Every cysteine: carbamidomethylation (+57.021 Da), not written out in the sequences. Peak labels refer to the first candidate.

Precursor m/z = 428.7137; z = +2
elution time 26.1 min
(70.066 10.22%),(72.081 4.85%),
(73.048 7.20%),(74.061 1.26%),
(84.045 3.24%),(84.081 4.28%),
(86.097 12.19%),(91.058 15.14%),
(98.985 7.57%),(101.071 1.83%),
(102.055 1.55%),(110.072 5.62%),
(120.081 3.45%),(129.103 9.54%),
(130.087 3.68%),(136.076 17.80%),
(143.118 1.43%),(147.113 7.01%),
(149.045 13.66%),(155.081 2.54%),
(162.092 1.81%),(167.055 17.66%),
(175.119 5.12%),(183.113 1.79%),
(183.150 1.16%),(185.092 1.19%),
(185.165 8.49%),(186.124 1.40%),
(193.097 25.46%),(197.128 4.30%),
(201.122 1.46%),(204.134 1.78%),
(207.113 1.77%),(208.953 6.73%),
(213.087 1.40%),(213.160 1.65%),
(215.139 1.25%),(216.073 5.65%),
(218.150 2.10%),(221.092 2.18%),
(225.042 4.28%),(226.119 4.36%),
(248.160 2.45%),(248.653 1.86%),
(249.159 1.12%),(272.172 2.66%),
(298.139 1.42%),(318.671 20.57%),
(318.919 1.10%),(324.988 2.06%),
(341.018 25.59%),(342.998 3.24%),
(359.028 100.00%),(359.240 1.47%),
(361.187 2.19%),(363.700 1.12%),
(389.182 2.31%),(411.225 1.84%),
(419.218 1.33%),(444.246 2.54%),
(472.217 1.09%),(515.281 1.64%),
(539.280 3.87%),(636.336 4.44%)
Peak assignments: 70.066 immonium P; 74.061 immonium T; 84.081 immonium K-NH3; 129.103 y1-H2O+; 130.087 y1-NH3+; 136.076 immonium Y; 147.113 y1+; 193.097 a2+; 221.092 b2+; 226.119 int PGA; 248.160 y2+; 318.671 y6++; 389.182 int YPGA; 411.225 y3+; 539.280 y5+; 636.336 y6+
Assignment: GYPGAYTK
How sure: 98%
PTMs: none
Monoisotopic mass: 855.4127 Da
Intensity explained: 29%
Bonds covered: 5 of 7
Residues whose order the peaks leave open: G1-Y2, G4-A5

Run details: Organism of origin: Mus musculus. Sample details: strain: C57BL/6; material: jejunum enterocytes. The sample was digested using trypsin. The experiment used HCD for fragmentation.